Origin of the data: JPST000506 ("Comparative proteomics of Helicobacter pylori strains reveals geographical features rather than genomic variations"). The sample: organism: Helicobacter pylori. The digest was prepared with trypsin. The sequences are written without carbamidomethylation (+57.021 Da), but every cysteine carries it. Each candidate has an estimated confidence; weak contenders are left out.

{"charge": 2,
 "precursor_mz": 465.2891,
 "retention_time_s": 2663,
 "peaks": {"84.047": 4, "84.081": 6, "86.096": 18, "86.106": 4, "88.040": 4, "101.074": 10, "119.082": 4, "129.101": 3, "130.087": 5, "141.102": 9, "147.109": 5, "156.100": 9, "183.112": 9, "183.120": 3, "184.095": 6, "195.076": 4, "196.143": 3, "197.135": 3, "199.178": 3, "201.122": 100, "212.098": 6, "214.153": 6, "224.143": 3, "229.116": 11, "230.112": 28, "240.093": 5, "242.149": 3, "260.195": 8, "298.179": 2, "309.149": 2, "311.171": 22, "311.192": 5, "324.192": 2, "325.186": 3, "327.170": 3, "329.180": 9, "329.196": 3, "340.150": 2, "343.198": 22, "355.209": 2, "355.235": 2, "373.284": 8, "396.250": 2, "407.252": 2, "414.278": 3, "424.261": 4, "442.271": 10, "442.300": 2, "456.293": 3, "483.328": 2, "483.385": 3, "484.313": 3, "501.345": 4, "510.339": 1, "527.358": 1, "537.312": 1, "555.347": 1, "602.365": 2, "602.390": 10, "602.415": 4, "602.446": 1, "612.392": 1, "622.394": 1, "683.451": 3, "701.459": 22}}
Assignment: DIVTQLIK
Assignment confidence: confident, 99%
Mods: none | Monoisotopic mass: 928.5593 Da | Mass error: +4.6 ppm | Matched intensity: 53% | Measured neutral mass: 928.564 Da
Interpreted peaks: a2 at 201.12 | y6 at 701.46 | internal-TQL at 343.20 | immonium L/I at 86.10 | b2 at 229.12 | internal-IVTQ at 442.27 | y5 at 602.39 | y3 at 373.28 | y2 at 260.20 | immonium K-17 at 84.08 | y1-17 at 130.09 | a1 at 88.04 | y4 at 501.35 | y4-17 at 484.31 | internal-TQL-18 at 325.19 | y6-18 at 683.45 | internal-QL at 242.15 | internal-QLI at 355.24 | y4-18 at 483.33